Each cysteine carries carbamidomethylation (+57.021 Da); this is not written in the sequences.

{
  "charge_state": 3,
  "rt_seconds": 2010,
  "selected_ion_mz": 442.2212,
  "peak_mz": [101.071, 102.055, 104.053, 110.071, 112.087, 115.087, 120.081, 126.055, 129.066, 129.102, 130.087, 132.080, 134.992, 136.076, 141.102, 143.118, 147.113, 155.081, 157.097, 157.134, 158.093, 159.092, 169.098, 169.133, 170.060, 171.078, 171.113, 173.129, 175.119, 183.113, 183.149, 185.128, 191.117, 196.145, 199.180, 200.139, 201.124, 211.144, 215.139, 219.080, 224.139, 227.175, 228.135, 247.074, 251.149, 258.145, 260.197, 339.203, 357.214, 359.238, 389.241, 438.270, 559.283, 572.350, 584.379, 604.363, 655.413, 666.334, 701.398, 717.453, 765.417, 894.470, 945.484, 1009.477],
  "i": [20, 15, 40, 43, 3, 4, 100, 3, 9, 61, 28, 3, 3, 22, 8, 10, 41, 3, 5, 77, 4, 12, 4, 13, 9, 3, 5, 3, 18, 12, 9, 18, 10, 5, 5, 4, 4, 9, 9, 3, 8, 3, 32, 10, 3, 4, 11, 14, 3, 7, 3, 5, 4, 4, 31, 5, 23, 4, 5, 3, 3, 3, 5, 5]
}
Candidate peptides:
* ALMDETM[+15.9949]KELK, 99%
Modified residues: oxidation on M7; Chemical formula: C55H97N13O20S2; Monoisotopic mass: 1323.6414 Da; Error: +0.3 ppm; Explained intensity: 36%; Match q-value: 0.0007; Source protein: Apolipoprotein E (APOE, P02649); Taxon: Homo sapiens; Residues whose order the peaks leave open: A1-L2, T6-K8
Peaks accounted for:
E immonium	102.055
M immonium	104.053
y1-H2O	129.102
y1-NH3	130.087
y1	147.113
a2	157.134
b2	185.128
y2	260.197
y3	389.241
y6	765.417
y7	894.470
y8-CH4SO	945.484
y8	1009.477

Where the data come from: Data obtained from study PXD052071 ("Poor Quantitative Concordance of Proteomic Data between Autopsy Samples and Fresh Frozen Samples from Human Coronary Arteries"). The sample comes from Homo sapiens. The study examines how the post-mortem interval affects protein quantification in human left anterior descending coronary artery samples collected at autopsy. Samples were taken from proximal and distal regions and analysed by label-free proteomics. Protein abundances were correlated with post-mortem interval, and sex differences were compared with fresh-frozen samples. Sample details: material: left anterior descending coronary artery, proximal segment. The protease here was trypsin. MS/MS on Q Exactive HF, fragmentation by HCD.